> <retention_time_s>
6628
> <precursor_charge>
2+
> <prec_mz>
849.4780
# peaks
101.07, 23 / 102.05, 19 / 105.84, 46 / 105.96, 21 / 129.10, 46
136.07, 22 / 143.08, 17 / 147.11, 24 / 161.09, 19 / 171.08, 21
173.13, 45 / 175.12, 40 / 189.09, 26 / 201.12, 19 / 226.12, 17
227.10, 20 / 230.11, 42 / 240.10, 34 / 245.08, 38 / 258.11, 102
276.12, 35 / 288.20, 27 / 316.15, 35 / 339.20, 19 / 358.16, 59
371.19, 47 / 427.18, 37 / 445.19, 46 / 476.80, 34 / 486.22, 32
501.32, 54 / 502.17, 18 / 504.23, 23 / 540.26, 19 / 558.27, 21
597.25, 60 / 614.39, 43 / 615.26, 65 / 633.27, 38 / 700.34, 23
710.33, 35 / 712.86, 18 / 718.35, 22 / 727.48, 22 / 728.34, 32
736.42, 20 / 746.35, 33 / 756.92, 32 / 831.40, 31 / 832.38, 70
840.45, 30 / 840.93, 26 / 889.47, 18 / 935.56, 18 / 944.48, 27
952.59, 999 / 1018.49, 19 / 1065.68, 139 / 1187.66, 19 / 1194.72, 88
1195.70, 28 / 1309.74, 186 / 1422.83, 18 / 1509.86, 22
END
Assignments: 175.12 is y1; 288.20 is y2; 501.32 is y4; 614.39 is y5; 727.48 is y6; 952.59 is y8; 476.80 is y8^2; 1065.68 is y9; 1194.72 is y10; 1309.74 is y11; 1422.83 is y12; 1509.86 is y13; 189.09 is b2; 276.12 is b3; 504.23 is b5; 633.27 is b6; 746.35 is b7; 935.56 is y8-NH3; 171.08 is b2-H2O; 258.11 is b3-H2O; 371.19 is b4-H2O; 486.22 is b5-H2O; 615.26 is b6-H2O; 728.34 is b7-H2O; 161.09 is a2; 173.13 is int. SI-CO; 201.12 is int. SI; 226.12 is int. PQ; 245.08 is int. DE; 316.15 is int. SID; 339.20 is int. LPQ; 358.16 is int. IDE; 101.07 is immonium Q; 102.05 is immonium E
Interpretation: STSIDELPQLINVLR
Match probability: 0.99
Backbone bonds with an ion: 11 of 14; From protein: Sugar transferase (DWZ32_11630, A0AB37MBM5); Location: 90-104; Protein's organism: Bacteroides intestinalis; Order not shown by the fragments: S1-T2, P8-Q9, N12-V13

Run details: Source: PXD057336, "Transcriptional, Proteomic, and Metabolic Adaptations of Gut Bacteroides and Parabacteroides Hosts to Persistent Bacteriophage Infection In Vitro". The peptides result from digestion with trypsin. MS2 spectra: HCD, acquired on Orbitrap Exploris 480.